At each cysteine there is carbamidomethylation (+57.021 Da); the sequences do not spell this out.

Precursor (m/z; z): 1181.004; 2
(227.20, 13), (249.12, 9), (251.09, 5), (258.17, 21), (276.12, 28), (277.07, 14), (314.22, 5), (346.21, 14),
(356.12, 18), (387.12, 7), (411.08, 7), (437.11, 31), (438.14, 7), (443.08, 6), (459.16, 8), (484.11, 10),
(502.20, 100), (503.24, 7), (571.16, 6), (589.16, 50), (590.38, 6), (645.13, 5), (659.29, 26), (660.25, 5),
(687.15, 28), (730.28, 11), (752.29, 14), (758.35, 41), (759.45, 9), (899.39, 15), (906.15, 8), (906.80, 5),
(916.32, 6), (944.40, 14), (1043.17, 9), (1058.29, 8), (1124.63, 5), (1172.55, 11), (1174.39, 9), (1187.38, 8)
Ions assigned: [(276.12, "y2+"), (502.20, "y4+"), (589.16, "y5+"), (752.29, "y6+"), (899.39, "y7+"), (1174.39, "y9+"), (906.80, "y14++"), (1124.63, "y17++"), (277.07, "b2+"), (437.11, "b3+"), (687.15, "b5+"), (758.35, "b6+"), (944.40, "b7+"), (1058.29, "b8+"), (1187.38, "b9+"), (258.17, "y2-H2O+"), (387.12, "y3-H2O+"), (484.11, "y4-H2O+"), (571.16, "y5-H2O+"), (249.12, "a2+"), (659.29, "a5+"), (730.28, "a6+"), (916.32, "a7+"), (1043.17, "y16++ or b16++"), (438.14, "b3+ isotope"), (503.24, "y4+ isotope"), (759.45, "b6+ isotope")]
ID: IYCLHAWNECDFYSPEEK, probability 99%
Elemental formula: C106H145N25O33S2
Bond coverage: 14 of 17
Protein: Uncharacterized protein YdfG (ydfG, P96684)
Residues: 69-86
Taxon: Bacillus subtilis
Observed mass: 2359.993 Da

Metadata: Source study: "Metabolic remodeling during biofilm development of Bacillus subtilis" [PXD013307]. This one is from Bacillus subtilis subsp. subtilis NCIB 3610 = ATCC 6051 = DSM 10. Sample details: strain: NCIB 3610; material: pellicle biofilm cells; time: 32 h. Proteins were digested with trypsin. Fragmentation by HCD. Fragment masses are of low resolution, good to about 0.5 m/z.